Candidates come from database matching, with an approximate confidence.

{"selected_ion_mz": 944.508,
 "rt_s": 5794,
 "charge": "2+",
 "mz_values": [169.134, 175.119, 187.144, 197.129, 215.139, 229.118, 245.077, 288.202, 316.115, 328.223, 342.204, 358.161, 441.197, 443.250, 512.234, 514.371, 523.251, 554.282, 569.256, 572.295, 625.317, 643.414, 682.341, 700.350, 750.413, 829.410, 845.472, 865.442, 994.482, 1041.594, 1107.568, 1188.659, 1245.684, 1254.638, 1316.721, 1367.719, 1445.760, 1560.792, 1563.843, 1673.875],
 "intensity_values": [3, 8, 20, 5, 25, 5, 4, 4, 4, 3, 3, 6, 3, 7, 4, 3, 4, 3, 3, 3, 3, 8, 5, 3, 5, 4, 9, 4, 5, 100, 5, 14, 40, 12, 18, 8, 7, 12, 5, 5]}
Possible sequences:
#1 TLLDEAGFPVSDELIIR, near certain
Modifications: none
Elemental formula: C85H138N20O28
Monoisotopic mass: 1886.9989 Da
Matched intensity: 84%
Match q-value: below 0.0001
Protein: DNA repair protein RecN (Pden_4484, A1BAK4)
Residues: 78-94
Organism: Paracoccus denitrificans
Observed mass: 1887.001 Da
Stretches of unproven order: T1-L2, P9-V10, S11-D12
Identified fragments: 175.119 [y1+], 288.202 [y2+], 514.371 [y4+], 643.414 [y5+], 845.472 [y7+], 1041.594 [y9+], 1188.659 [y10+], 1245.684 [y11+], 1316.721 [y12+], 1445.760 [y13+], 1560.792 [y14+], 1673.875 [y15+], 215.139 [b2+], 328.223 [b3+], 443.250 [b4+], 572.295 [b5+], 700.350 [b7+], 197.129 [b2-H2O+], 554.282 [b5-H2O+], 625.317 [b6-H2O+], 682.341 [b7-H2O+], 829.410 [b8-H2O+], 187.144 [a2+], 229.118 [LD internal], 245.077 [DE internal], 316.115 [DEA internal], 342.204 [LLD internal], 358.161 [LDE internal]

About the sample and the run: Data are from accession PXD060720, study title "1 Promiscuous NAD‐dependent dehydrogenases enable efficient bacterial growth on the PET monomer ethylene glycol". Organism: Paracoccus denitrificans SD1. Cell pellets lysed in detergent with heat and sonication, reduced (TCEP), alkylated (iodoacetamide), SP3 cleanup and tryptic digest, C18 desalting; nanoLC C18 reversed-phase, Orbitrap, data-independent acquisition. Recorded for this sample: material: cells. Proteins were subjected to digestion with trypsin. For these measurements the instrument was Orbitrap Exploris 480 and fragmentation was done by HCD.